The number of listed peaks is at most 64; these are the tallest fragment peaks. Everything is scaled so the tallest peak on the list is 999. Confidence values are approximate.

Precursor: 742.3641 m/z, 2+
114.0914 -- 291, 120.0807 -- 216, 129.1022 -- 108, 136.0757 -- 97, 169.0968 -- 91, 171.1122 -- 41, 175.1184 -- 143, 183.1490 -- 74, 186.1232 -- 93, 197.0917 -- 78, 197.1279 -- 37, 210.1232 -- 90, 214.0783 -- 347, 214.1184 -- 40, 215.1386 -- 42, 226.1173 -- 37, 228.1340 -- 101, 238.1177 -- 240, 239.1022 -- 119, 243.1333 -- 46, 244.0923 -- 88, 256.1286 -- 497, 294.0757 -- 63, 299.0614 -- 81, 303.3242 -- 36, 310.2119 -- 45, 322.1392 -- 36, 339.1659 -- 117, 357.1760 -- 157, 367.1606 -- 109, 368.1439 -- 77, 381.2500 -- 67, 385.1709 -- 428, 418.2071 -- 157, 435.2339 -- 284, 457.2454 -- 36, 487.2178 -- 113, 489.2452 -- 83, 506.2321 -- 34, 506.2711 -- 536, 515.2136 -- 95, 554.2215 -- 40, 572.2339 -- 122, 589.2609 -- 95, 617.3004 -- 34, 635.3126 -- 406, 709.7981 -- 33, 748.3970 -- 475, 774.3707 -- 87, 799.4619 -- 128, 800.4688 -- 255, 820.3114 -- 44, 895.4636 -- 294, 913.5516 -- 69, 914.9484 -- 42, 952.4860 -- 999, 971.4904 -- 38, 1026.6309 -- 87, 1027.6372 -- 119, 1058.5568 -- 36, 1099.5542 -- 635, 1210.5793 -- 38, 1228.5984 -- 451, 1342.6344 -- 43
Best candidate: [+42.0106]-VNEFGFIEAPYR, 0.50
Assigned peaks:
y8: 952.4860
y9: 1099.5542
y4: 506.2711
b2: 256.1286
y6: 748.3970
y10: 1228.5984
b3: 385.1709
y5: 635.3126
y7: 895.4636
a1: 114.0914
y3: 435.2339
b2-H2O: 238.1177
imm F: 120.0807
y3-NH3: 418.2071
a3: 357.1760
y1: 175.1184
b5-NH3: 572.2339
b2-NH3: 239.1022
b3-H2O: 367.1606
a2: 228.1340
imm Y: 136.0757
b4-NH3: 515.2136
b5: 589.2609
int AP: 169.0968
int NE: 244.0923
y4-NH3: 489.2452
b3-NH3: 368.1439
int IE: 243.1333
y11: 1342.6344
int IE-CO: 215.1386
y10-H2O: 1210.5793
y5-H2O: 617.3004

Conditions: Organism(s): Nautilia sp. PV-1. The sample: strain: PV-1; material: cells; genome: NZ_CP026530. enzyme=trypsin. Instrument of acquisition: Q Exactive HF.